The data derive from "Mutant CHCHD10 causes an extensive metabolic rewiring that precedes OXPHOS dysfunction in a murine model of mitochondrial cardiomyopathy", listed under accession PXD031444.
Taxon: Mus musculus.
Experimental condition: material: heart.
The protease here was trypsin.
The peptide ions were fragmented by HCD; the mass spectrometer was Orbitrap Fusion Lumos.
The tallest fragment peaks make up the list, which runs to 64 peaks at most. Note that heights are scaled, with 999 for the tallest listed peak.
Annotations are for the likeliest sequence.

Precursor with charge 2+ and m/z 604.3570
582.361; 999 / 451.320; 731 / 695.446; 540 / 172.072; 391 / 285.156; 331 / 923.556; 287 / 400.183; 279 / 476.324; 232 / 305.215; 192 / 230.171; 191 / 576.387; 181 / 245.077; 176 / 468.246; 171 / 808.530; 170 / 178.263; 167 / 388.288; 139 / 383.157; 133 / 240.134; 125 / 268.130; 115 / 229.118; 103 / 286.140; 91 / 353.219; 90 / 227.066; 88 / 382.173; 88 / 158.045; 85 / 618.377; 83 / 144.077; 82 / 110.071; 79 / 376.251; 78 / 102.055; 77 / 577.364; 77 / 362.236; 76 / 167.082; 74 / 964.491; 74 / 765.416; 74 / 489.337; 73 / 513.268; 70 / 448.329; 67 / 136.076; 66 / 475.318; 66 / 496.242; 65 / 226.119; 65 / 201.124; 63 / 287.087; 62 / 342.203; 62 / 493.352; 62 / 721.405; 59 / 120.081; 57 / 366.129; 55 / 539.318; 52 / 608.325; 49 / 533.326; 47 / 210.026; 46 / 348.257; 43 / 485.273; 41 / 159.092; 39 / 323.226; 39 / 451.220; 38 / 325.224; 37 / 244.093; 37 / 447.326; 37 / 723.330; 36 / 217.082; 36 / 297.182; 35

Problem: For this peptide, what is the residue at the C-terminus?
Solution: K (lysine).

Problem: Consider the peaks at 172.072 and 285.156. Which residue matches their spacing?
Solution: Taking the difference yields 113.084, in agreement with leucine or isoleucine (L/I), residue mass 113.084.

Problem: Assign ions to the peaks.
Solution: 451.320 -> y(1); 582.361 -> y(2); 695.446 -> y(3); 808.530 -> y(4); 923.556 -> y(5); 172.072 -> b(2); 285.156 -> b(3); 400.183 -> b(4); 513.268 -> b(5); 268.130 -> b(3)-NH3; 382.173 -> b(4)-H2O; 383.157 -> b(4)-NH3; 496.242 -> b(5)-NH3; 144.077 -> a(2); 485.273 -> a(5); 201.124 -> internal ID-CO; 229.118 -> internal ID; 286.140 -> internal GID; 342.203 -> internal IDL; 305.215 -> whole tag

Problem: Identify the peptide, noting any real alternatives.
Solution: NGIDLLMK(tmtpro)
Match confidence: firm, 99%
Could also be: none

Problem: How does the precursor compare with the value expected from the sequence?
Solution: Taking 604.3556 as the calculated m/z, the error equals +2.3 ppm.

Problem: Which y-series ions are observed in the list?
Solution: y1, y2, y3, y4 and y5.

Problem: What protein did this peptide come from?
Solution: Actin-related protein 2/3 complex subunit 5-like protein (Arpc5l, Q9D898), residues 103 to 110.